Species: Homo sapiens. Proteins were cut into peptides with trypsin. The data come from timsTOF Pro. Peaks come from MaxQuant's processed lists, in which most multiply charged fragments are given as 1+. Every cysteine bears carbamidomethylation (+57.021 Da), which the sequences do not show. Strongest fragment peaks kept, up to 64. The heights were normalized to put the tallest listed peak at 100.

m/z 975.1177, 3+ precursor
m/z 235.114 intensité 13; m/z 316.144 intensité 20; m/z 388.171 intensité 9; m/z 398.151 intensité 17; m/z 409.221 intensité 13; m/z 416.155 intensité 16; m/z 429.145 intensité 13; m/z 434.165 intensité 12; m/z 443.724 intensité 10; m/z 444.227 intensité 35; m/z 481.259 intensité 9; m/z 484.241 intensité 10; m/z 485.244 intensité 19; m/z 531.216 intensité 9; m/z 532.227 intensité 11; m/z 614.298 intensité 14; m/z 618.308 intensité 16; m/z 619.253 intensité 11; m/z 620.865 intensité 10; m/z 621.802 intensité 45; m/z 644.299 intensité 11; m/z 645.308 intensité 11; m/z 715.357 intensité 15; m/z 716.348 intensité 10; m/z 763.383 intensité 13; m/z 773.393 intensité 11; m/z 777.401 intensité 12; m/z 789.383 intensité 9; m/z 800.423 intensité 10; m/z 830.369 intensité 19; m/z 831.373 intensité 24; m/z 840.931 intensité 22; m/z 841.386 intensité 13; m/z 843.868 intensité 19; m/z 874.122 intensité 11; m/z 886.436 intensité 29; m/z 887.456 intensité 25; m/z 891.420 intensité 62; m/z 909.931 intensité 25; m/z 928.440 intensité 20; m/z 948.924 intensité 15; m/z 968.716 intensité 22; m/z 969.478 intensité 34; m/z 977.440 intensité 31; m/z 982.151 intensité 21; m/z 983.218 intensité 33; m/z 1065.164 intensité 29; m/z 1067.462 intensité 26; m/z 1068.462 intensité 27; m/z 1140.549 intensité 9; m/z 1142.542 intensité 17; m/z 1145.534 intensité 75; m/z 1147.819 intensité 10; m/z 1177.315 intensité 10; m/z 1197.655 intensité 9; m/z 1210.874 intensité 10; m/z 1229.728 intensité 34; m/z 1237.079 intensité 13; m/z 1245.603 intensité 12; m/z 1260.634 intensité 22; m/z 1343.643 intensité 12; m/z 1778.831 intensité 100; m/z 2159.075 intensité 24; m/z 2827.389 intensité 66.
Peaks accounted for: y13 1778.831, b7 789.383, b8 886.436, b11 1145.534, b9-H2O 969.478
Top hit: SVILDCTPTGTHDHYM(+15.99)LEWFLTDR (low); alternatively LSGNSCLSTSVTEDIKTEDDKAYAYR (very low)
More than one peptide fits the precursor and some of the fragments.
Observed mass: 2922.331 Da